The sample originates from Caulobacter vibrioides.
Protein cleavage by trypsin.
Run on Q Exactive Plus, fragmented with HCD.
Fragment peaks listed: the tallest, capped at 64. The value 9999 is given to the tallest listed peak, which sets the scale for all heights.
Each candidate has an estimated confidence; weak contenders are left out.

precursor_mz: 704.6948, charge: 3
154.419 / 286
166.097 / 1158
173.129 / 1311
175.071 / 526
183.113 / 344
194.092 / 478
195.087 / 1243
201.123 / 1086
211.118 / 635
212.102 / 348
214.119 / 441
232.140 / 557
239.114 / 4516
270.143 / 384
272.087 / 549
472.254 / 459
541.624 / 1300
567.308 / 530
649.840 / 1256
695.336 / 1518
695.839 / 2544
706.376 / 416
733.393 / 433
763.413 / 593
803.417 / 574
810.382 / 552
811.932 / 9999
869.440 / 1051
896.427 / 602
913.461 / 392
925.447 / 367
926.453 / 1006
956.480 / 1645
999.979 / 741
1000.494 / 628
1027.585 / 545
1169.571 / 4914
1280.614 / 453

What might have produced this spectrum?
1. LSSSDPNLQNIPVRTEEGR (prob. 0.99)

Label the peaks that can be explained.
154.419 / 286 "n/a"
166.097 / 1158 "n/a"
173.129 / 1311 "a2+"
175.071 / 526 "internal SS"
183.113 / 344 "b2-H2O+"
194.092 / 478 "n/a"
195.087 / 1243 "n/a"
201.123 / 1086 "b2+"
211.118 / 635 "n/a"
212.102 / 348 "internal PN"
214.119 / 441 "n/a"
232.140 / 557 "y2+"
239.114 / 4516 "n/a"
270.143 / 384 "b3-H2O+"
272.087 / 549 "n/a"
472.254 / 459 "y8++"
541.624 / 1300 "n/a"
567.308 / 530 "n/a"
649.840 / 1256 "y11++"
695.336 / 1518 "n/a"
695.839 / 2544 "n/a"
706.376 / 416 "y12++"
733.393 / 433 "n/a"
763.413 / 593 "y13++"
803.417 / 574 "b15-NH3++"
810.382 / 552 "n/a"
811.932 / 9999 "b15++"
869.440 / 1051 "y15++"
896.427 / 602 "n/a"
913.461 / 392 "n/a"
925.447 / 367 "n/a"
926.453 / 1006 "y8-NH3+"
956.480 / 1645 "y17++"
999.979 / 741 "y18++"
1000.494 / 628 "n/a"
1027.585 / 545 "n/a"
1169.571 / 4914 "b11+"
1280.614 / 453 "n/a"